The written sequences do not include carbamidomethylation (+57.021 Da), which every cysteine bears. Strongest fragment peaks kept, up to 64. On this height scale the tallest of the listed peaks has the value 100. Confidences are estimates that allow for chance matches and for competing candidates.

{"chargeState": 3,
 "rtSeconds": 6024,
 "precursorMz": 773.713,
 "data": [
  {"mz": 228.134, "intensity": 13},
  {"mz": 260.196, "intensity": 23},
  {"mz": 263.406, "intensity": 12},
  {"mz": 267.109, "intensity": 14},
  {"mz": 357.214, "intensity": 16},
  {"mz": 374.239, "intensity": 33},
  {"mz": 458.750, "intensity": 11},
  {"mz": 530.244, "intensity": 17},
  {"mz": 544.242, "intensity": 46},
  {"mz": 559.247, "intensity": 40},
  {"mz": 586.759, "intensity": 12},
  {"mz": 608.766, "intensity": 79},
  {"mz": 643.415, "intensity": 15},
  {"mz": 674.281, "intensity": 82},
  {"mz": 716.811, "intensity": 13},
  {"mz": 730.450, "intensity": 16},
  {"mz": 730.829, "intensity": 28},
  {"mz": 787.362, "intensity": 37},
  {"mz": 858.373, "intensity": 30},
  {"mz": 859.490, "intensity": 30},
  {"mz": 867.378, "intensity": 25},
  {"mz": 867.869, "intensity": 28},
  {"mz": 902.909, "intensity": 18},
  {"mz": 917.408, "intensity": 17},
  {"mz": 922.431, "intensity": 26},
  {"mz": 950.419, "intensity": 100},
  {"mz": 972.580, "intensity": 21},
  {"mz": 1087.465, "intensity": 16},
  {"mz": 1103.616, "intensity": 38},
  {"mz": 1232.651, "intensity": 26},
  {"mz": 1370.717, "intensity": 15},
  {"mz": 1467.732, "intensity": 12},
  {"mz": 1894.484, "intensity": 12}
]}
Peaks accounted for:
int. IN	228.134
y2	260.196
int. HE	267.109
y3-NH3	357.214
y3	374.239
b9^2	544.242
b5	559.247
b10^2	608.766
y6	643.415
b6	674.281
y7	730.450
b12^2	730.829
b7	787.362
b15-H2O^2	858.373
y8	859.490
b15^2	867.378
a8	922.431
b8	950.419
y9	972.580
b9	1087.465
y10	1103.616
y11	1232.651
Possible peptides:
* TREGN[Deamidated]DLYHEMIESGVINLK | 95%
Formula: C99H159N27O35S; Monoisotopic mass: 2318.1213 Da; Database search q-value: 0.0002; Measured neutral mass: 2318.117 Da

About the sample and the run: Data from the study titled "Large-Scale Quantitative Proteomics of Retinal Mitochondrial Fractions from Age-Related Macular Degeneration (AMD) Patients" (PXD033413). The sample under study is from Homo sapiens. Sample details: material: retinal pigment epithelium, organelle-enriched fraction; clinical group: no AMD (Minnesota Grading System stage 1). Cleaved with trypsin. Note that the instrument was Orbitrap Fusion Lumos.